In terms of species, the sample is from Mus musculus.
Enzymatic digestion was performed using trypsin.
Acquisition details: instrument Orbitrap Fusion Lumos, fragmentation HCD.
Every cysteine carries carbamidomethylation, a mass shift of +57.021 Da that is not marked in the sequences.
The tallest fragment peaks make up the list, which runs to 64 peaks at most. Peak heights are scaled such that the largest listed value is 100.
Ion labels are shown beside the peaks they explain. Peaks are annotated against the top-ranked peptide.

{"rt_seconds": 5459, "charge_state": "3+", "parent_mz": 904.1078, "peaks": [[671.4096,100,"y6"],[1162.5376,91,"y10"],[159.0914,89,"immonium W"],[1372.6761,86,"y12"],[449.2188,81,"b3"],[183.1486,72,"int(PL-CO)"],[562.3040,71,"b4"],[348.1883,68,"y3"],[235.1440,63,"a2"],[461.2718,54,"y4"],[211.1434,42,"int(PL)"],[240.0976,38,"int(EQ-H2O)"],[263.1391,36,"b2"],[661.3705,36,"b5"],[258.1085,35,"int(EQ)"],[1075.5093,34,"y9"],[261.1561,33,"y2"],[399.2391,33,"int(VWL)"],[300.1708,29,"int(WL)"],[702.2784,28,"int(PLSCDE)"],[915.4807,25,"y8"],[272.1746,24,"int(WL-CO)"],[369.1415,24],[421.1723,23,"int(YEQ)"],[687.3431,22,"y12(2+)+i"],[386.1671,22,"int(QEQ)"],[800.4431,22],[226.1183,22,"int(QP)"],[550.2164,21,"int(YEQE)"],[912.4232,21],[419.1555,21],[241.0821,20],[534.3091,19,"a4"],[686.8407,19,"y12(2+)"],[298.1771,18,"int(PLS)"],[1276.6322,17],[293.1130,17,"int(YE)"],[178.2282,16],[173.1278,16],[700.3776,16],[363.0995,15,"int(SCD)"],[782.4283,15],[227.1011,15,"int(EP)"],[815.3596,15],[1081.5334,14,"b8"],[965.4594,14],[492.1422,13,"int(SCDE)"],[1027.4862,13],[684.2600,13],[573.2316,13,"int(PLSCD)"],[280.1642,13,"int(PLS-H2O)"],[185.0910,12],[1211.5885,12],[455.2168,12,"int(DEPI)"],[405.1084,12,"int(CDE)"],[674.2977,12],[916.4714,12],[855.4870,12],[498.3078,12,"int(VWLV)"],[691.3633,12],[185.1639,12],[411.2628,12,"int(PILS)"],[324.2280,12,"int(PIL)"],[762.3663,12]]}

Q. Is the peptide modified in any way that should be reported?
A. No modification to report.

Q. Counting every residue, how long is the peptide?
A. 22 residues long.

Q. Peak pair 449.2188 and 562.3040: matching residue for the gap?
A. Subtraction gives 113.0852, which matches the residue mass of leucine or isoleucine (L/I) (113.0841).

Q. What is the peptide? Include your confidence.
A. YVWLVYEQEQPLSCDEPILSNK [99%]